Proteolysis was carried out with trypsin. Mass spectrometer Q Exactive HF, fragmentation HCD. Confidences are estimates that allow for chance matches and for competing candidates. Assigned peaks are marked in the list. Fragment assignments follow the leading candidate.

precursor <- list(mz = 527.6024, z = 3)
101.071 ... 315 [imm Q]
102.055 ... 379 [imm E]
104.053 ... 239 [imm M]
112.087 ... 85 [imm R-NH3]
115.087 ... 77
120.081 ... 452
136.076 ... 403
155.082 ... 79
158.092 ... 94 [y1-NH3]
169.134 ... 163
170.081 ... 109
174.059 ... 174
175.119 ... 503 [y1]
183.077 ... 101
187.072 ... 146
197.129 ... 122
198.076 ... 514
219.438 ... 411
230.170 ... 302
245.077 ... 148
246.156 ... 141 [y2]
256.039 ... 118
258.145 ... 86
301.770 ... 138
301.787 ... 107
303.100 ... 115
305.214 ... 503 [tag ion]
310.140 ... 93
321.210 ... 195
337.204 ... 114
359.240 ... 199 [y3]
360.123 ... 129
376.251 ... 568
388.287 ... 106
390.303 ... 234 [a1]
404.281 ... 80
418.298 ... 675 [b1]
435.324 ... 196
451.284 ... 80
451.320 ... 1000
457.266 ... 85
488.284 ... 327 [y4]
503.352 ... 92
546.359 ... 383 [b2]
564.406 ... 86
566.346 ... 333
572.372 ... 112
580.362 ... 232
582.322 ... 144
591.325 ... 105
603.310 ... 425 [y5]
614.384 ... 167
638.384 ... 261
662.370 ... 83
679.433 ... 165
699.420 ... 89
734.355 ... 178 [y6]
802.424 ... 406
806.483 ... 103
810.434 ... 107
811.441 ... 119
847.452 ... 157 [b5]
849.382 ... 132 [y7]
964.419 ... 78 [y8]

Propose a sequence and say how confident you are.
(tmtpro)-LQADDMDELAR
Estimated probability: 0.99

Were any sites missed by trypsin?
There are none.

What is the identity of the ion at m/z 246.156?
The peak at m/z 246.156 comes from y2, that is, the last 2 residues (AR), charge 1+.

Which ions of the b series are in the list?
b1, b2 and b5.